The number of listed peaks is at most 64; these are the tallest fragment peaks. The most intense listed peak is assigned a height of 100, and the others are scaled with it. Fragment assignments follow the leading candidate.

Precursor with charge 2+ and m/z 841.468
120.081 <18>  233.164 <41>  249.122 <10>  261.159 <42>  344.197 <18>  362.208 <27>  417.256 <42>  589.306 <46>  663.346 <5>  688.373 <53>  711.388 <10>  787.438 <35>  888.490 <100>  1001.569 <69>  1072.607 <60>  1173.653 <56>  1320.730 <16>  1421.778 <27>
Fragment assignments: 417.256: y4, 589.306: y6, 688.373: y7, 787.438: y8, 888.490: y9, 1001.569: y10, 1072.607: y11, 1173.653: y12, 1320.730: y13, 1421.778: y14, 711.388: y14++, 261.159: b2, 362.208: b3, 344.197: b3-H2O, 663.346: b6-H2O, 233.164: a2, 249.122: FT internal, 120.081: immonium F
Rank 1: IFTFTALTVVGDGKGR
Estimated probability: 99%
Other contenders: none in contention
Modifications: none
Elemental formula: C77H124N20O22
From protein: Small ribosomal subunit protein uS5 (rpsE, Q88QL8)

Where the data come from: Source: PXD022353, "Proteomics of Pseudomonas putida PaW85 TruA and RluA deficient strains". Origin (species): Pseudomonas putida KT2440. Protease: trypsin. Tandem mass spectra were obtained on LTQ Orbitrap XL.